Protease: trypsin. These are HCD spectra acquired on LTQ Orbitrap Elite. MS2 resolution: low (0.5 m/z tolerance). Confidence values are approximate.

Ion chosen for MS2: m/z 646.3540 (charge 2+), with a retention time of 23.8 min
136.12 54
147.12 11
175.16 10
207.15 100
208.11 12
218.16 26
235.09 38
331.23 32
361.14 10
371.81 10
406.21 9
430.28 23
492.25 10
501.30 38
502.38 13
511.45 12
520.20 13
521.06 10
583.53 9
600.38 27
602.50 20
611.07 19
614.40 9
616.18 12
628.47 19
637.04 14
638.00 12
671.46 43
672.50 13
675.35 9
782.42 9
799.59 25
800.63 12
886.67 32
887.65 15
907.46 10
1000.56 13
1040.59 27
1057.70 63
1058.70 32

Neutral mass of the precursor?
The calculation (m/z − 1.00728) × 2 returns 1290.693 Da.

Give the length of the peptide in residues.
13 residues long.

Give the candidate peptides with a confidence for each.
1. AYGNSQAVAVLAK	0.99

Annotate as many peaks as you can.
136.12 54 imm(Y)
147.12 11 y1
175.16 10 unassigned
207.15 100 a2
208.11 12 unassigned
218.16 26 y2
235.09 38 b2
331.23 32 y3
361.14 10 unassigned
371.81 10 unassigned
406.21 9 b4
430.28 23 y4
492.25 10 unassigned
501.30 38 y5
502.38 13 y5 iso1
511.45 12 unassigned
520.20 13 unassigned
521.06 10 unassigned
583.53 9 unassigned
600.38 27 y6
602.50 20 unassigned
611.07 19 y12^2+
614.40 9 unassigned
616.18 12 unassigned
628.47 19 unassigned
637.04 14 unassigned
638.00 12 unassigned
671.46 43 y7
672.50 13 y7 iso1
675.35 9 b7-17
782.42 9 unassigned
799.59 25 y8
800.63 12 y8 iso1
886.67 32 y9
887.65 15 y9 iso1
907.46 10 unassigned
1000.56 13 y10
1040.59 27 y11-17
1057.70 63 y11
1058.70 32 y11 iso1

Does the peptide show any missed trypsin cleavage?
No.

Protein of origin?
Pectinesterase (Ccel_1246, B8I0M7, Ruminiclostridium cellulolyticum), residues 144 to 156.